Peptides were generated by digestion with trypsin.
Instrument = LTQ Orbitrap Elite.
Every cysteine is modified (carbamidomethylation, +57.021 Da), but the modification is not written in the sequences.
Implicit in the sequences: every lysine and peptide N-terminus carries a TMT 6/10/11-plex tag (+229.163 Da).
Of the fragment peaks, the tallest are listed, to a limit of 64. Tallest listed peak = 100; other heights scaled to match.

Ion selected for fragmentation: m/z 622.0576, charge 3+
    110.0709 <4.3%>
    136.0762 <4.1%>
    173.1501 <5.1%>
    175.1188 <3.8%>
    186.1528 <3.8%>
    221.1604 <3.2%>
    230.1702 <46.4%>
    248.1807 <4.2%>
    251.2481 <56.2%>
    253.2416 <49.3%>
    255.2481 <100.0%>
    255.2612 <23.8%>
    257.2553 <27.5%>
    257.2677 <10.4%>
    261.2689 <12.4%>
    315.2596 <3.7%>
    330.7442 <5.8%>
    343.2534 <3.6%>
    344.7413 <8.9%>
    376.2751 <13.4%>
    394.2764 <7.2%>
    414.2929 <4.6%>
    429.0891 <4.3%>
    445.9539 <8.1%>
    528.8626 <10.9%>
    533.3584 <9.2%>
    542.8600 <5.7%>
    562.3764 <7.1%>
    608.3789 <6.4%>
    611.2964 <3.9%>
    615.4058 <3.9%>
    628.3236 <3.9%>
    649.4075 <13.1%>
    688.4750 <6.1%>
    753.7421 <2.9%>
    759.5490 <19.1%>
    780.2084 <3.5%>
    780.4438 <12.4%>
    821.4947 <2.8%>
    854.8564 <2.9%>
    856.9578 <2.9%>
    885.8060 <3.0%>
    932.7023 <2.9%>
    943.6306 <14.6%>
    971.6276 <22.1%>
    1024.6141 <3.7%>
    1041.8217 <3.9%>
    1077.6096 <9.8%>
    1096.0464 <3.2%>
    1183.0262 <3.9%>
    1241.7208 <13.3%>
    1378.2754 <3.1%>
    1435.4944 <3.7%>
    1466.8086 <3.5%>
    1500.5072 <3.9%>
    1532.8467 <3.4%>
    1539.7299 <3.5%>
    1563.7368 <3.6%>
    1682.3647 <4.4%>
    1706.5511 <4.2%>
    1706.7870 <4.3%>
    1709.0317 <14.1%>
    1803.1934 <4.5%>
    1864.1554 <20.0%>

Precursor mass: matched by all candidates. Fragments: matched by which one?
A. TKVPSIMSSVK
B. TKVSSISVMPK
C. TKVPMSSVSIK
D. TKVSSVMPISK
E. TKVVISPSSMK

Chosen: A (TKVPSIMSSVK).

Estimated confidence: high
Peak identities: 230.1702 = cleaved tag | 344.7413 = b2^2+ | 376.2751 = y1 | 394.2764 = b3^2+ | 542.8600 = b6^2+ | 562.3764 = y3 | 608.3789 = b7^2+ | 649.4075 = y4 | 688.4750 = b2 | 759.5490 = a3 | 780.4438 = y5 | 943.6306 = a5 | 971.6276 = b5 | 1077.6096 = y8 | 1864.1554 = p